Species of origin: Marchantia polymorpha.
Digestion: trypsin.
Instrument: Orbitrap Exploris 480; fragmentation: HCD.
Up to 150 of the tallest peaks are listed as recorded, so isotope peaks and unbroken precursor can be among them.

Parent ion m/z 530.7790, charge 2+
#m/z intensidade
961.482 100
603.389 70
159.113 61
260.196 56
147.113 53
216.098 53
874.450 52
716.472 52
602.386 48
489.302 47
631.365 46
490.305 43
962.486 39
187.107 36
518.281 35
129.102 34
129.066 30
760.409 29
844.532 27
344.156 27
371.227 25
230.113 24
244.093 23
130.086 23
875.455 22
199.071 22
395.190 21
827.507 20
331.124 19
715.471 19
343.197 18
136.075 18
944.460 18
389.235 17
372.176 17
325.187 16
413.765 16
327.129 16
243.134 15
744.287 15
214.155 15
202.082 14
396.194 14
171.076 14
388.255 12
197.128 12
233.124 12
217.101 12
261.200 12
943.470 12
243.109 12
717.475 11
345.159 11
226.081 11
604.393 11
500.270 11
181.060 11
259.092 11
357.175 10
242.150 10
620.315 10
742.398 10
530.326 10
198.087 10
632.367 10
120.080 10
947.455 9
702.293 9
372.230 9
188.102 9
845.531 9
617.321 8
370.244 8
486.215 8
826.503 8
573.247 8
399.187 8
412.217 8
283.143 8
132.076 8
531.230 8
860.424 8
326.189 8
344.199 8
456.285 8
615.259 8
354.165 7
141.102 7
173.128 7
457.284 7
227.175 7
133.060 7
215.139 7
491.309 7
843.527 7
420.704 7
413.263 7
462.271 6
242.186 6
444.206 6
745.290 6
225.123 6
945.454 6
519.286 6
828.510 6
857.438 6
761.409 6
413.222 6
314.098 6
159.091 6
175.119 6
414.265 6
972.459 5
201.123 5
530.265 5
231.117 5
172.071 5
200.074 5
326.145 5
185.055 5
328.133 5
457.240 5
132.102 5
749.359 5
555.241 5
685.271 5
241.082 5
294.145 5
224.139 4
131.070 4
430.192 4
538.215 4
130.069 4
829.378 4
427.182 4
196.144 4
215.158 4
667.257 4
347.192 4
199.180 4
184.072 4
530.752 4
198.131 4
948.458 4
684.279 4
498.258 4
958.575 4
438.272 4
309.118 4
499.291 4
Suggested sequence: VSNELEELK
Confidence: very high
Formula: C45H77N11O18; Monoisotopic mass: 1059.5448 Da; Intensity explained: 38%; Cleavages seen: 8 of 8; Residues whose order the peaks leave open: none
Marked peaks: y1-H2O = 129.10, y1-NH3 = 130.09, y1 = 147.11, a2 = 159.11, b2 = 187.11, y2-H2O = 242.19, y2 = 260.20, y2 iso1 = 261.20, b3-H2O = 283.14, int(SNE) = 331.12, int(ELE-H2O) = 354.17, int(NEL) = 357.18, y3-H2O = 371.23, int(ELE) = 372.18, y3-H2O iso1 = 372.23, y3 = 389.24, b4 = 430.19, int(SNEL) = 444.21, int(NELE) = 486.22, y4-H2O = 500.27, y4 = 518.28, y4 iso1 = 519.29, y5 = 631.37, y5 iso1 = 632.37, y6-H2O = 742.40, y6 = 760.41, y6 iso1 = 761.41, y7 = 874.45, y7 iso1 = 875.46, y8-H2O = 943.47, y8-NH3 = 944.46, y8 = 961.48, y8 iso1 = 962.49
Probably mixed in: TNQIITQLK, 2+, precursor 529.81. Ions: b2 = 216.10, b3 = 344.16, y3 = 388.26, b4 = 457.24, y4 = 489.30, y5 = 602.39, y6 = 715.47, y7 = 843.53